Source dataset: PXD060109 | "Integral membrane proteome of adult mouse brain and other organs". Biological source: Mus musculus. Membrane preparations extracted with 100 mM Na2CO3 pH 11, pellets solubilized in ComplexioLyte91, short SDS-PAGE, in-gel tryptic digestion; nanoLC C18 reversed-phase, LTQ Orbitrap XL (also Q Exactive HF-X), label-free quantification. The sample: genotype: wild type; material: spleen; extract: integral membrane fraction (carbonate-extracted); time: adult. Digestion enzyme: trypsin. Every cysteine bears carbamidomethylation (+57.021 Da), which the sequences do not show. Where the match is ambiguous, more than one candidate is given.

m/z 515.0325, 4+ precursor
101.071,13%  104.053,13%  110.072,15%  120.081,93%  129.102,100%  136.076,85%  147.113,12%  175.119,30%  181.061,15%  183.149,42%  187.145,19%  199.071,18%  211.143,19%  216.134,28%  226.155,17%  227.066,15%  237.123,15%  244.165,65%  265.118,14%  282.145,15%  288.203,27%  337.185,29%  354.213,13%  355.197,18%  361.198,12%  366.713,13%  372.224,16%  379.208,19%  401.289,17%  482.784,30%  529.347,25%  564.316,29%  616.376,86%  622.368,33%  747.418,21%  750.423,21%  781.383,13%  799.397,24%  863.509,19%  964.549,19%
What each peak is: 147.11 [y1]; 244.17 [y2]; 372.22 [y3]; 622.37 [y5]; 750.42 [y6]; 863.51 [y7]; 964.55 [y8]; 482.78 [y8^2]; 564.32 [y9^2]; 129.10 [y1-H2O]; 226.16 [y2-H2O]; 354.21 [y3-H2O]; 355.20 [y3-NH3]; 227.07 [b2-H2O]; 799.40 [b7-H2O]; 183.15 [int PI-CO]; 211.14 [int PI]; 216.13 [int SK]; 237.12 [int YT-CO]; 265.12 [int YT]; 379.21 [int LQH]; 101.07 [imm(Q)]; 110.07 [imm(H)]; 120.08 [imm(F)]; 136.08 [imm(Y)]
Assignment: EDFSKPIIYTLQHIQPK [0.99]
Chemical formula: C96H149N23O27 | Theoretical neutral mass: 2056.0993 Da | Cleavages seen: 8 of 16 | Protein match: Adhesion G protein-coupled receptor E1 (Adgre1, Q61549) | Location: 571-587 | Organism: Mus musculus | Order taken from the database: E1-I8, H13-I14